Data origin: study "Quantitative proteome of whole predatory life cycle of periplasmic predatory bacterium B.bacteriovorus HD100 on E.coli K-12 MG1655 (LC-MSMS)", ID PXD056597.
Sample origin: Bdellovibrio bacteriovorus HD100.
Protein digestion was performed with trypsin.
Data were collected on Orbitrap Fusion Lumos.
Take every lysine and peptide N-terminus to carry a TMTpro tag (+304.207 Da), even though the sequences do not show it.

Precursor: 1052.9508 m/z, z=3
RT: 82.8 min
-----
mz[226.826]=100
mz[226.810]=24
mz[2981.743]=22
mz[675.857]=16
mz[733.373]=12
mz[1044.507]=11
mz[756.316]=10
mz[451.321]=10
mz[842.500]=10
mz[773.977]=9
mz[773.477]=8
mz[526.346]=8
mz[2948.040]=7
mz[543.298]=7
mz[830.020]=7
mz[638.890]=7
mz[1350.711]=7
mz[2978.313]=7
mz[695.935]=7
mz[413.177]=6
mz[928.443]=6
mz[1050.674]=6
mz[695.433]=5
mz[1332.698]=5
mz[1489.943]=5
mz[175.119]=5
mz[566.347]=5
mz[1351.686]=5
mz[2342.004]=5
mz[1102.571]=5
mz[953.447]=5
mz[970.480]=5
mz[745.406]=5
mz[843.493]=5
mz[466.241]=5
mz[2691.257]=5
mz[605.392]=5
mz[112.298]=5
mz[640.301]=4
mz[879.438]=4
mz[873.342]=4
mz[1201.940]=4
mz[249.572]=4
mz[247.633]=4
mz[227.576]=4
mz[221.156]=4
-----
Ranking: {"EKIAPEIVGLQATEQVYIDK": "fairly high, 90%"}
PTMs: only the fixed ones | Chemical formula: C125[13C]21H241N27[15N]6O42 | Calculated mass: 3155.8264 Da | Error: +1.3 ppm | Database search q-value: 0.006 | Protein match: Enolase (eno, Q6MPQ2) | Position in protein: 73-92 | Measured neutral mass: 3155.831 Da
Ions assigned:
- y1, 451.32
- y2, 566.35
- b6²⁺, 638.89
- b7²⁺, 695.43
- b7²⁺ M+1, 695.94
- b9²⁺, 773.48
- b9²⁺ M+1, 773.98
- b10²⁺, 830.02
- y4, 842.50
- b4, 1050.67